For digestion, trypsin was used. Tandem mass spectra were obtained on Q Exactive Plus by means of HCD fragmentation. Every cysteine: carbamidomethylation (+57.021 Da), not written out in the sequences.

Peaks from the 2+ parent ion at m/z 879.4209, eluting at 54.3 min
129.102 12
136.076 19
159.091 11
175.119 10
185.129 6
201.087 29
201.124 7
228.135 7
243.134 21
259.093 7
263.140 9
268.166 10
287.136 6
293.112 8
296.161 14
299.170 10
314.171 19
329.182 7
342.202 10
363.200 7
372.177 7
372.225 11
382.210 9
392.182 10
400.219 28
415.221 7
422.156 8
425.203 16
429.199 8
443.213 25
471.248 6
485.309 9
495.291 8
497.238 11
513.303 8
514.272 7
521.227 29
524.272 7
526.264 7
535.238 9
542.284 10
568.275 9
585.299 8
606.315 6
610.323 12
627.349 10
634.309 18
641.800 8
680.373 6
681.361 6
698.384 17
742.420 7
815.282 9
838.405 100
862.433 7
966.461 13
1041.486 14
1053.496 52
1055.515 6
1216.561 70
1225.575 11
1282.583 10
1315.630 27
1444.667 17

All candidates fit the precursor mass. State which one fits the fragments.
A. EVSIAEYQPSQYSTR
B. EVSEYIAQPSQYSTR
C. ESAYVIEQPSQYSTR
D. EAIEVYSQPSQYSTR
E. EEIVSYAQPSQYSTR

D - EAIEVYSQPSQYSTR. Matched b and y ions by option: 5 for A, 5 for B, 5 for C, 13 for D and 8 for E.

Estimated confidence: near certain, 99%
Peak assignments:
| m/z | ion |
|---|---|
| 136.076 | imm(Y) |
| 175.119 | y1 |
| 185.129 | int AI |
| 201.087 | b2 |
| 243.134 | int IE |
| 263.140 | int VY |
| 296.161 | b3-H2O |
| 314.171 | b3 |
| 342.202 | int IEV |
| 363.200 | y3 |
| 392.182 | int EVY |
| 415.221 | a4 |
| 425.203 | b4-H2O |
| 443.213 | b4 |
| 524.272 | b5-H2O |
| 526.264 | y4 |
| 542.284 | b5 |
| 838.405 | y7 |
| 966.461 | y8 |
| 1053.496 | y9 |
| 1216.561 | y10 |
| 1315.630 | y11 |
| 1444.667 | y12 |